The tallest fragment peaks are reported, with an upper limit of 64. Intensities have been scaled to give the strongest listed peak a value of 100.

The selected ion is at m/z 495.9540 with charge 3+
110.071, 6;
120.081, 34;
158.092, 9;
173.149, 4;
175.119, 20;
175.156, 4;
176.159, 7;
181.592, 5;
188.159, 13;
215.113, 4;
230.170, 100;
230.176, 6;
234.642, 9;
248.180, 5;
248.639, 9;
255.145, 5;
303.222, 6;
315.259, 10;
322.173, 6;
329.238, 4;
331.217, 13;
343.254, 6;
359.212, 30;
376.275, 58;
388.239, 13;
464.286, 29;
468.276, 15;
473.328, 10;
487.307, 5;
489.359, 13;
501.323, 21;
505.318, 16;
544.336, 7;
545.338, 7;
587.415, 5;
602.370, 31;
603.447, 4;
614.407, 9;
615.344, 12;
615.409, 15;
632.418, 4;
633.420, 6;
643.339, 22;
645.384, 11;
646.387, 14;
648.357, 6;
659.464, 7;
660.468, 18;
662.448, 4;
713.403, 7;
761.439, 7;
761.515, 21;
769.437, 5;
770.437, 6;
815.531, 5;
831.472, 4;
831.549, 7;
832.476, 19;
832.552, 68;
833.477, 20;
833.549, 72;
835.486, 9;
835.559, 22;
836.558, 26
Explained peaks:
110.071: imm(H)
120.081: imm(F)
230.170: intact tag
248.639: b_2^2
322.173: b_3^2
331.217: a_1
359.212: b_1
376.275: y_1
468.276: a_2
487.307: y_2-H2O
505.318: y_2
602.370: y_3
615.344: a_3
643.339: b_3
713.403: y_4-NH3
Potential peptides:
* [TMT6plex]-EHFLQPEK[TMT6plex]	98%
Calculated mass: 1484.8393 Da; Precursor mass error: +0.6 ppm; Neutral mass: 1484.840 Da; Order not shown by the fragments: L4-Q5

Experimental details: The material is from Sus scrofa domesticus. Sample conditions: material: lung tissue; tmt mix: control and hydrogen sulfide inhalation lung samples; fraction: fraction 4. The digesting enzyme was trypsin. The peptide ions were fragmented by HCD; the mass spectrometer was Orbitrap Fusion Lumos.